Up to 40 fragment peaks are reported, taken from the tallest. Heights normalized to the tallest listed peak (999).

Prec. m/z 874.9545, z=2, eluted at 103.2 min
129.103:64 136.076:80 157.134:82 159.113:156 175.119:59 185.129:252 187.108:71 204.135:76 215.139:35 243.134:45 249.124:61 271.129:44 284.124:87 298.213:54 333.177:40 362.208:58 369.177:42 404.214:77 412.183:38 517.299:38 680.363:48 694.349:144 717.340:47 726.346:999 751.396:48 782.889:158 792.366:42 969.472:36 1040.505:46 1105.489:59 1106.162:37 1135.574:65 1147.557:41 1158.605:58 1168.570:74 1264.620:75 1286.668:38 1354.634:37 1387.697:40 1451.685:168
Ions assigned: y2 +GK 204.135, y3 +E 333.177, y4 +A 404.214, y5 +I 517.299, y6 +Y 680.363, y7 +A 751.396, y9 +M[Oxidation]A 969.472, y10 +A 1040.505, y12 +GA 1168.570, y14 +GE 1354.634, y15 +P 1451.685, y15 2+ 726.346, y16 2+ +L 782.889, b2 +AL 185.129, b3 +L 298.213, y1-H2O 129.103, y2-NH3 187.108, y15-CH4SO 1387.697, y15-CH4SO 2+ 694.349, y15-H2O 2+ 717.340, a2 157.134, int. PGE 284.124, int. PGEGA 412.183, immonium Y 136.076
Proposed sequence: ALLPGEGAAM[Oxidation]AAYIAEGK
Estimated confidence: 99%
Modified residues: oxidation on M10
Chemical formula: C77H125N19O25S
Precursor error: +7.4 ppm
Source protein: NF-kappa-B-activating protein (Nkap, Q9VB74)
Protein positions: 360-377
Protein's organism: Drosophila melanogaster
Measured neutral mass: 1747.894 Da
Stretches of unproven order: A1-L2, G5-E6, G7-A8, M10-A11, G17-K18

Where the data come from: The material is from Drosophila melanogaster. Sample details: strain: S2R+; material: cells; silac mix: Hakai knockdown (heavy) vs lacZ control knockdown (light), forward. The digestion used trypsin. MS2 spectra: HCD, acquired on Q Exactive Plus.